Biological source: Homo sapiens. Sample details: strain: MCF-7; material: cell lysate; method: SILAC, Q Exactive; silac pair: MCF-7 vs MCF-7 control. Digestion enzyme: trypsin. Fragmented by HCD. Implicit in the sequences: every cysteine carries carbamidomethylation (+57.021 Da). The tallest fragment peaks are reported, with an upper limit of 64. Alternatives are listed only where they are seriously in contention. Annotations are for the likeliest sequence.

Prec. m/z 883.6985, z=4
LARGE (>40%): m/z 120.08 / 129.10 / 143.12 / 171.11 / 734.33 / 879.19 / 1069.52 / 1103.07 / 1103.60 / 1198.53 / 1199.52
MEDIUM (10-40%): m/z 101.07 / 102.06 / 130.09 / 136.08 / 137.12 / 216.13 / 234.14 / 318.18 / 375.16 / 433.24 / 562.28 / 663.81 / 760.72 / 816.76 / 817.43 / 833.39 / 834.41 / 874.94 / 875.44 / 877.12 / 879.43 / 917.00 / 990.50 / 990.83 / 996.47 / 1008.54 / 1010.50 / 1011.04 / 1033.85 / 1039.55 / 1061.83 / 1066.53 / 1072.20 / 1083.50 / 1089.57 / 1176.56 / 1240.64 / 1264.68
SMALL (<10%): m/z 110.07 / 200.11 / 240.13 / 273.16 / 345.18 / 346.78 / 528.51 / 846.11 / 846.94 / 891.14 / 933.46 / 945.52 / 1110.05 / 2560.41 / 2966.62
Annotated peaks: imm Q at 101.07, imm E at 102.06, imm H at 110.07, imm F at 120.08, y1-H2O at 129.10, y1-NH3 at 130.09, imm Y at 136.08, a2 at 143.12, b2 at 171.11, int AQ at 200.11, y2-H2O at 216.13, y2 at 234.14, b3 at 318.18, y3-NH3 at 345.18, y4 at 433.24, y5 at 562.28, y12++ at 663.81, y7 at 734.33, y8 at 833.39, b24+++ at 846.11, precursor-H2O++++ at 879.19, precursor-NH3++++ at 879.43, b17++ at 917.00, b26+++ at 933.46, b18++ at 945.52, b28+++ at 990.83, y9 at 996.47, b19++ at 1011.04, b29+++ at 1033.85, b20++ at 1039.55, y30+++ at 1072.20, y10 at 1083.50, y22++ at 1176.56, y11 at 1198.53
Call: AVFPSIVGRPRHQ(+0.98)GVMVGMGQKDSYVGDEAQSK (85%) or AVFPSIVGRPRHQGVMVGMGQKDSYVGDEAQSK via the M+1 peak (5%)
Deamidation and a 13C precursor both add about 1 Da.
Monoisotopic mass: 3530.7399 Da
Intensity explained: 63%
Order not fixed by the main ion series: A1-V2, P4-R11, H12-V17, G27-D28, A30-Q31, S32-K33